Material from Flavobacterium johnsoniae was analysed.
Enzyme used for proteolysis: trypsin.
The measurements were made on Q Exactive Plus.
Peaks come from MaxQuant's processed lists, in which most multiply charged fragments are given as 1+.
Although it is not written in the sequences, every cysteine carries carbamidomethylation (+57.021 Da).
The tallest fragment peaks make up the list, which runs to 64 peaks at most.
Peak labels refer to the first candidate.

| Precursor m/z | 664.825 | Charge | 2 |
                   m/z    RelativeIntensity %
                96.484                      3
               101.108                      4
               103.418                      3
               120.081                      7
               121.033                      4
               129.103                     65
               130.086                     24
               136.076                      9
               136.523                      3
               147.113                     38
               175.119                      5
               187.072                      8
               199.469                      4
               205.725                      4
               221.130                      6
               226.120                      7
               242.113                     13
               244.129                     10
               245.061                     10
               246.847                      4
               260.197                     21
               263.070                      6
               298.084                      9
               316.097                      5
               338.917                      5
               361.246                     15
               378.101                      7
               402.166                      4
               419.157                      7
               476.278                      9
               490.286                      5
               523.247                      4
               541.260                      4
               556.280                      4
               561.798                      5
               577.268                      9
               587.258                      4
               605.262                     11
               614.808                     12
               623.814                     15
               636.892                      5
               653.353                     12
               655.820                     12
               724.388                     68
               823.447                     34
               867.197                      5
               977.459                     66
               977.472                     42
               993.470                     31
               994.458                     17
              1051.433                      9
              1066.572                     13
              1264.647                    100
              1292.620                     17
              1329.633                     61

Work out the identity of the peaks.
147.113 → y1
260.197 → y2
361.246 → y3
490.286 → y4
653.353 → y5
724.388 → y6
823.447 → y7
476.278 → y8++
1066.572 → y9
263.070 → b2
378.101 → b3
605.262 → b5
129.103 → y1-H2O
130.086 → y1-NH3
245.061 → b2-H2O
541.260 → b5-CH4SO
587.258 → b5-H2O
1051.433 → b9-H2O
577.268 → a5
655.820 → precursor-H2O++
101.108 → immonium K
136.076 → immonium Y

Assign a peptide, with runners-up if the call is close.
  [Formyl]-SM[Oxidation]DKVAYETLK (very likely)

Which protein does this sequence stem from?
YceI-like domain-containing protein (SAMN05444388_101123, A0A1M5FVS6), residues 88 to 98.